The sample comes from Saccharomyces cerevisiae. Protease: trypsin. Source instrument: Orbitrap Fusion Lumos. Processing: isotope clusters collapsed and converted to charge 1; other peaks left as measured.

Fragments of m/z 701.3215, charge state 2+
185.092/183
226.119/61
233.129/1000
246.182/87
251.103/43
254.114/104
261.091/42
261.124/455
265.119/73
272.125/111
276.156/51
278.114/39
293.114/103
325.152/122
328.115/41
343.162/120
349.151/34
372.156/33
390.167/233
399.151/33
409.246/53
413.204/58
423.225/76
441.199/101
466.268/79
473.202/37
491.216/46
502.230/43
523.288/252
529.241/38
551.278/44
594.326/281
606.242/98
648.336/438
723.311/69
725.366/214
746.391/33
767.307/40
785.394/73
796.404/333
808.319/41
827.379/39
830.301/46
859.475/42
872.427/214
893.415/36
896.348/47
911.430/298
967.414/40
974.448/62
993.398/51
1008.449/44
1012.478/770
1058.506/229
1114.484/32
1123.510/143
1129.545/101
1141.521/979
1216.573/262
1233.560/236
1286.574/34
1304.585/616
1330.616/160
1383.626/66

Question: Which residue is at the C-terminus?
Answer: Lysine, symbol K.

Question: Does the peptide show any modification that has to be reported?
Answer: Negative.

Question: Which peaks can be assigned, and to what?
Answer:
mz,ion
246.182,y2 +VK
409.246,y3 +Y
466.268,y4 +G
523.288,y5 +G
594.326,y6 +A
725.366,y7 +M
796.404,y8 +A
911.430,y9 +D
1012.478,y10 +T
1141.521,y11 +E
1304.585,y12 +Y
261.124,b2 +PY
390.167,b3 +E
491.216,b4 +T
606.242,b5 +D
808.319,b7 +AM
993.398,b10 +AGG
893.415,y9-18
1123.510,y11-18
1286.574,y12-18
372.156,b3-18
473.202,b4-18
233.129,a2
265.119,int(YE-28)
278.114,int(GGY)
293.114,int(YE)
349.151,int(AGGY)

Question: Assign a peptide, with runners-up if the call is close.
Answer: PYETDAMAGGYVK, probability 0.99

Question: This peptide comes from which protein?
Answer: DNA-directed RNA polymerase I subunit RPA190 (RPA190, P10964), residues 971 to 983.

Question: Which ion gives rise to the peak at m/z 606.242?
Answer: Identity of m/z 606.242: b5 - the first 5 residues (PYETD), charge 1+.

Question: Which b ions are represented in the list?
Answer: b2, b3, b4, b5, b7 and b10.